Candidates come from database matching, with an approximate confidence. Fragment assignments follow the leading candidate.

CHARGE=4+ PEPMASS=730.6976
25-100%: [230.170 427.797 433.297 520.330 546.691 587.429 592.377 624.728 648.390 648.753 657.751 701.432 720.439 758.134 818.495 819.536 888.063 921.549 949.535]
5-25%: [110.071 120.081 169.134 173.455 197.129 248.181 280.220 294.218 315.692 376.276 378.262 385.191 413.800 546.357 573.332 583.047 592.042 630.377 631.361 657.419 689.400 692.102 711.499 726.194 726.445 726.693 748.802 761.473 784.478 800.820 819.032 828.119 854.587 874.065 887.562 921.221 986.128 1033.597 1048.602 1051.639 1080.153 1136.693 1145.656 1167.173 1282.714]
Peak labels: 376.276 y1, 433.297 y2, 520.330 y3, 648.390 y4, 761.473 y5, 818.495 y6, 949.535 y7, 1048.602 y8, 1145.656 y9, 573.332 y9^2, 1282.714 y10, 1033.597 y15^2, 689.400 y15^3, 1167.173 y18^2, 587.429 b1, 294.218 b1^2, 378.262 b3^2, 854.587 b4, 427.797 b4^2, 711.499 b7^2, 819.536 b9^2, 546.691 b9^3, 888.063 b10^2, 592.377 b10^3, 624.728 b11^3, 986.128 b12^2, 657.751 b12^3, 1051.639 b13^2, 701.432 b13^3, 1080.153 b14^2, 720.439 b14^3, 1136.693 b15^2, 758.134 b15^3, 800.820 b16^3, 630.377 y4-H2O, 631.361 y4-NH3, 315.692 y4-H2O^2, 726.194 precursor-H2O^4, 726.445 precursor-NH3^4, 169.134 internal-VP-CO, 197.129 internal-VP, 385.191 internal-PVMG, 784.478 internal-PLK(tmt)TD, 110.071 immonium H, 230.170 cleaved tag, 726.693 precursor-NH3^4 iso1
Top hit: (tmt)-K(tmt)PAVPLK(tmt)TDHPVMGIQSGK(tmt)
ID confidence: firm, 99%
Modifications: a TMT 6/10/11-plex tag on the N-terminus, a TMT 6/10/11-plex tag on K1, a TMT 6/10/11-plex tag on K7 and a TMT 6/10/11-plex tag on K19 | Formula: C121[13C]16H231N29[15N]4O33S | Mass error: +2.1 ppm | Bonds covered: 14 of 18 | Protein: Enkurin (ENKUR, Q8TC29) | Position in protein: 85-103 | Neutral mass: 2918.761 Da

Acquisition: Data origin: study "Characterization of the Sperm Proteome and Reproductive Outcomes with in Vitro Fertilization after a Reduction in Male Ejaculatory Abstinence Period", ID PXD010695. Source species: Homo sapiens. The study asks why semen from a short ejaculatory abstinence gives better sperm quality and IVF outcomes. Normal men gave a semen sample after 3–7 days of abstinence and a second one after 1–3 hours, and sperm proteomes and protein lysine modifications were compared between the two abstinence periods. Conditions of this sample: material: sperm from semen; clinical group: normal. Peptides were generated by digestion with trypsin. Mass spectrometer: Orbitrap Fusion. Fragmentation method: HCD.